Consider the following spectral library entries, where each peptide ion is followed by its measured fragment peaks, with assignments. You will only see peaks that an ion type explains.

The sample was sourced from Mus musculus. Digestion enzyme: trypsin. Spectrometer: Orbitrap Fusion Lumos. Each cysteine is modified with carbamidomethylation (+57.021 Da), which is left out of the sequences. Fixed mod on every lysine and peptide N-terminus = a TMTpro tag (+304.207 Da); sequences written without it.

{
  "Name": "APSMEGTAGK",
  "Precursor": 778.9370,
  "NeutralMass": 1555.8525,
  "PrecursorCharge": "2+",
  "mzs": [305.216, 348.260, 376.253, 451.323, 508.350, 560.342, 579.382, 680.438, 737.461, 820.416, 997.533, 1181.623],
  "intensities": [61, 43, 100, 27, 33, 17, 22, 19, 22, 18, 20, 56],
  "label": ["intact tag", "a1", "b1", "y1", "y2", "b3", "y3", "y4", "y5", "b5", "y7", "y9"]
}
ID confidence: firm, 99%

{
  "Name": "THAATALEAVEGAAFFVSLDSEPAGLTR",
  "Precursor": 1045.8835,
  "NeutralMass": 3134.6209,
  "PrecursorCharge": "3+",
  "mzs": [120.082, 175.121, 272.167, 307.685, 343.203, 384.723, 393.730, 420.241, 429.245, 485.790, 550.313, 550.811, 585.827, 586.329, 614.367, 685.404, 699.887, 728.394, 786.455, 830.441, 857.474, 945.456, 1145.587, 1244.661],
  "intensities": [12, 16, 9, 15, 12, 27, 23, 41, 51, 33, 55, 74, 72, 100, 46, 10, 12, 22, 11, 36, 15, 9, 18, 10],
  "label": ["immonium F", "y1", "b2^2", "b3^2", "b4^2", "b5-H2O^2", "b5^2", "b6-H2O^2", "b6^2", "b7^2", "b8^2", "b8^2 13C", "b9^2", "b9^2 13C", "b3", "b4", "b11^2", "b12^2", "b5", "y8", "b6", "y9", "y11", "y12"]
}
ID confidence: firm, 99%

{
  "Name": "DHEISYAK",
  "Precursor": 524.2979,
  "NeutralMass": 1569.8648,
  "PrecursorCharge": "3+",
  "mzs": [102.055, 110.072, 136.076, 279.155, 305.216, 334.671, 343.677, 420.244, 434.731, 443.735, 451.322, 522.358, 529.308, 539.291, 557.302, 658.354, 685.428, 686.339, 772.454, 885.545],
  "intensities": [43, 77, 24, 100, 12, 5, 82, 96, 13, 8, 48, 40, 15, 6, 69, 10, 12, 32, 26, 6],
  "label": ["immonium E", "immonium H", "immonium Y", "b2^2", "intact tag", "b3-H2O^2", "b3^2", "b1", "b5-H2O^2", "b5^2", "y1", "y2", "a2", "b2-H2O", "b2", "a3", "y3", "b3", "y4", "y5"]
}
ID confidence: firm, 99%

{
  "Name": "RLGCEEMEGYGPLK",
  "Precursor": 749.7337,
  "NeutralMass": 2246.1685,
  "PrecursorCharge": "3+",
  "mzs": [102.056, 136.076, 155.083, 305.215, 331.234, 451.321, 525.274, 564.410, 655.314, 655.813, 661.459, 683.828, 684.331, 718.483, 793.875, 1049.537, 1366.645],
  "intensities": [11, 42, 14, 24, 14, 100, 16, 41, 14, 19, 31, 23, 33, 32, 15, 14, 10],
  "label": ["immonium E", "immonium Y", "int. GP", "intact tag", "y3^2", "y1", "b6^2", "y2", "b8^2", "b8^2 13C", "y3", "b9^2", "b9^2 13C", "y4", "b11^2", "b6", "b9"]
}
ID confidence: firm, 99%

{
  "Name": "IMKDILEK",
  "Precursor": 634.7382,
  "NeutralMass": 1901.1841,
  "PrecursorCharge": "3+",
  "mzs": [305.216, 390.303, 418.302, 451.324, 548.840, 580.369, 605.381, 661.931, 677.449, 693.451, 726.446, 742.961, 792.472, 806.535, 921.556, 1096.679],
  "intensities": [62, 28, 69, 100, 75, 46, 25, 15, 12, 53, 15, 20, 11, 38, 28, 19],
  "label": ["intact tag", "a1", "b1", "y1", "b4^2", "y2", "b5^2", "b6^2", "y6^2", "y3", "b7^2", "y7^2", "int. MKDI", "y4", "y5", "b4"]
}
ID confidence: firm, 99%

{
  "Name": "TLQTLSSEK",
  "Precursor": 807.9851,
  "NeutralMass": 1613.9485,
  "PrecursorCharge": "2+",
  "mzs": [305.217, 378.271, 406.263, 451.320, 491.352, 519.349, 580.367, 647.408, 667.400, 720.462, 730.446, 748.455, 754.433, 861.539, 867.517, 948.579, 968.571, 1164.646],
  "intensities": [73, 24, 83, 75, 17, 47, 31, 100, 43, 15, 27, 73, 68, 36, 32, 24, 55, 19],
  "label": ["intact tag", "a1", "b1", "y1", "a2", "b2", "y2", "b3", "y3", "a4", "b4-H2O", "b4", "y4", "b5", "y5", "b6", "y6", "b8"]
}
ID confidence: firm, 99%